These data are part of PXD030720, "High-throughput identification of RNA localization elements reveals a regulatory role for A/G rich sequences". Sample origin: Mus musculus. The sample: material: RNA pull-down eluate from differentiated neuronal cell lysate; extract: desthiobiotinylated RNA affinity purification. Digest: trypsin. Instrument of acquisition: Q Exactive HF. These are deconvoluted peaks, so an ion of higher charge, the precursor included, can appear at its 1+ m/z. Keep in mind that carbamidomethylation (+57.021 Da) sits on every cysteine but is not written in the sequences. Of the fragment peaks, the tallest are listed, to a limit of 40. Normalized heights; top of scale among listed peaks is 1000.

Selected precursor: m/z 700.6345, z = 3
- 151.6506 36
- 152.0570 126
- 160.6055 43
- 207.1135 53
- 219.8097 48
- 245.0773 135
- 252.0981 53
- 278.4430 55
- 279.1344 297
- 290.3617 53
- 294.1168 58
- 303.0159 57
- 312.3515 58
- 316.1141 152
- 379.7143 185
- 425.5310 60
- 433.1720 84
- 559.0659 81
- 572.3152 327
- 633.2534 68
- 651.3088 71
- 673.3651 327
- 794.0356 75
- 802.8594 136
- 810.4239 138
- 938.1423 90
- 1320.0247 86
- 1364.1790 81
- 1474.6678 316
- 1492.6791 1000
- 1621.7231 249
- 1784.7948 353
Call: EDAYEGSSSSNYHTPNVSR (prob. 90%)
Modified residues: none; Molecular formula: C86H126N26O36; Monoisotopic mass: 2098.8828 Da; Share of listed intensity explained: 63%; Bonds covered: 7 of 18; Protein: Paternally-expressed gene 3 protein (Peg3, Q3URU2); Protein positions: 765-783; Species: Mus musculus; Order not fixed by the main ion series: E1-D2, G6-Y12, P15-R19
Assignments: y14 = 1492.6791, y16 = 1784.7948, y6 = 673.3651, y5 = 572.3152, y14-H2O = 1474.6678, y15 = 1621.7231, b3 = 316.1141, y7 = 810.4239, y15-NH3(2+) = 802.8594, b2 = 245.0773